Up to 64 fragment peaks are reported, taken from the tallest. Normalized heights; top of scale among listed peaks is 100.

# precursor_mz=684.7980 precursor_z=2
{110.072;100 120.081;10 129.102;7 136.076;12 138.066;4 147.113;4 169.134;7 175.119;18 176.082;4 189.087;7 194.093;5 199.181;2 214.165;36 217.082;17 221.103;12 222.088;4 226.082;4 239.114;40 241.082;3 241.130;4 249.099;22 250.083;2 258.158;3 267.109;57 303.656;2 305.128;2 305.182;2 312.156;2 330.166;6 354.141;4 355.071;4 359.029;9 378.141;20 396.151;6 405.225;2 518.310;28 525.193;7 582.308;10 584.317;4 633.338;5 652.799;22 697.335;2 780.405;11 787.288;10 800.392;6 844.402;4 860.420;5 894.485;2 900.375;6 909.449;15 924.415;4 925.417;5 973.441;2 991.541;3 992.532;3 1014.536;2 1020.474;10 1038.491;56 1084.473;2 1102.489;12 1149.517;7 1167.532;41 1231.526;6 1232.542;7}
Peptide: HEEEFDLFM[Oxidation]R
Assignment confidence: 99%
Calculated mass: 1367.5816 Da | Matched intensity: 70% | Cleavages seen: 8 of 9 | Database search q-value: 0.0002 | Observed mass: 1367.581 Da
Explained peaks:
imm. H: 110.072
imm. F: 120.081
y1: 175.119
a2: 239.114
b2-18: 249.099
y2-64: 258.158
b2: 267.109
y2-17: 305.128
b3-18: 378.141
b3: 396.151
y3-64: 405.225
y4-64: 518.310
b4: 525.193
y4: 582.308
y5-64: 633.338
parent-64(2+): 652.799
y5: 697.335
y6-64: 780.405
b6: 787.288
y6: 844.402
b7: 900.375
y7-64: 909.449
y7: 973.441
y8-64: 1038.491
y8-18: 1084.473
y8: 1102.489
y9-64: 1167.532
y9: 1231.526

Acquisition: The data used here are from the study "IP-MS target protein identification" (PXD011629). Recorded for this sample: material: SDS-PAGE gel band of immunoprecipitate; treatment: immunoprecipitation with monoclonal antibody; extract: antibody pull-down, in-gel digest. Enzymatic digestion was performed using trypsin. Which fragmentation method? HCD.